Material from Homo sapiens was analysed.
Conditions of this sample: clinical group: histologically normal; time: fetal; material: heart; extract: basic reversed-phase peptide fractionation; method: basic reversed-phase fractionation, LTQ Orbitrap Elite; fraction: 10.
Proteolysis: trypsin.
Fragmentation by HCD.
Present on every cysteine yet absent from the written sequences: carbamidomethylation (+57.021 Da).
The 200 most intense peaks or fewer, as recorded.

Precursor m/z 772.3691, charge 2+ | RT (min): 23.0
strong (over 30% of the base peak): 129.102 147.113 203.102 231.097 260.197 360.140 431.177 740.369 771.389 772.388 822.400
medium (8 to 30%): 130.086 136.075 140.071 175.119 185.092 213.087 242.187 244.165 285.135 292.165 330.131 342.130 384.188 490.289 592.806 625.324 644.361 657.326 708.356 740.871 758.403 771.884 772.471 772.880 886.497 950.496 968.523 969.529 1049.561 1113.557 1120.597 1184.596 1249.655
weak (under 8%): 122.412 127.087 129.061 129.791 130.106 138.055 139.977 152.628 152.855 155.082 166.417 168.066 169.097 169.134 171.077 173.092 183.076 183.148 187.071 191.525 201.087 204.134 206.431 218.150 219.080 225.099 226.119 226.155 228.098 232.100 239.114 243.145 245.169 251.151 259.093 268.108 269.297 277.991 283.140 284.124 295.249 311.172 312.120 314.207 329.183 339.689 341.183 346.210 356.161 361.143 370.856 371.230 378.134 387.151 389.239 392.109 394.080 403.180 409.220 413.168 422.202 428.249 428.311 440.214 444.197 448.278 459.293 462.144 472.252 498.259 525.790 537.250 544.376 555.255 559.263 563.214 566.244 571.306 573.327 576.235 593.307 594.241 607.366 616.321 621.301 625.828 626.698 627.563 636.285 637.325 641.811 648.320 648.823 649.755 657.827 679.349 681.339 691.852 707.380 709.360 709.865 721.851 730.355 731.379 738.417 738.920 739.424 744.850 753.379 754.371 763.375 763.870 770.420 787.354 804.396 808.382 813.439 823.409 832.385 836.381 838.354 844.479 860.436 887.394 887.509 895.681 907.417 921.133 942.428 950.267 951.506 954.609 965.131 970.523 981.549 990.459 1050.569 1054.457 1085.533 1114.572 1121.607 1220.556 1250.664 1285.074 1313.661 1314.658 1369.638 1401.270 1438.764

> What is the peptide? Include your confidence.
TEEAYKNAM[Oxidation]TELK (confidence 0.99)

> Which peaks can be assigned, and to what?
- y(1)-H2O, 129.102
- y(1)-NH3, 130.086
- y(1)-H2O isotope, 130.106
- imm(Y), 136.075
- y(1), 147.113
- internal EA-CO, 173.092
- internal EA-H2O, 183.076
- internal EA, 201.087
- a(2), 203.102
- b(2)-H2O, 213.087
- internal AM[Oxidation], 219.080
- b(2), 231.097
- b(2) isotope, 232.100
- y(2)-H2O, 242.187
- internal KN, 243.145
- internal EE, 259.093
- y(2), 260.197
- internal YK, 292.165
- internal EEA-H2O, 312.120
- internal EEA, 330.131
- b(3)-H2O, 342.130
- b(3), 360.140
- b(3) isotope, 361.143
- y(3)-H2O, 371.230
- internal M[Oxidation]TE, 378.134
- y(3), 389.239
- a(4), 403.180
- b(4)-H2O, 413.168
- b(4), 431.177
- y(4), 490.289
- a(5), 566.244
- y(5)-CH4SO, 573.327
- b(5)-H2O, 576.235
- y(10)^2, 592.806
- y(10)^2 isotope, 593.307
- b(5), 594.241
- y(11)-CH4SO^2, 625.324
- y(11)-CH4SO^2 isotope, 625.828
- y(5), 637.325
- y(6)-CH4SO, 644.361
- y(11)-H2O^2, 648.320
- y(11)^2, 657.326
- y(11)^2 isotope, 657.827
- y(6), 708.356
- y(6) isotope, 709.360
- y(12)^2, 721.851
- precursor-CH4SO^2, 740.369
- precursor-CH4SO^2 isotope, 740.871
- y(7)-CH4SO, 758.403
- precursor-H2O^2, 763.375
- precursor-H2O^2 isotope, 763.870
- y(7)-H2O, 804.396
- a(7), 808.382
- y(7), 822.400
- y(7) isotope, 823.409
- b(7), 836.381
- y(8)-CH4SO, 886.497
- b(8), 907.417
- y(8), 950.496
- y(8) isotope, 951.506
- b(9)-CH4SO, 990.459
- y(9)-CH4SO, 1049.561
- y(9)-CH4SO isotope, 1050.569
- b(9), 1054.457
- y(9), 1113.557
- y(10)-CH4SO, 1120.597
- y(10)-CH4SO isotope, 1121.607
- y(10), 1184.596

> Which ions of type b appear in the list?
b2, b3, b4, b5, b7, b8 and b9.

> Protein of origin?
Ceramide transfer protein (CERT1, Q9Y5P4), residues 287 to 299.

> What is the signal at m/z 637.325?
mz=637.325; ion=y(5); description=the last 5 residues (MTELK), charge 1+

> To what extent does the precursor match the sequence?
Calculated m/z 772.3691 implies an error of 0.0 ppm.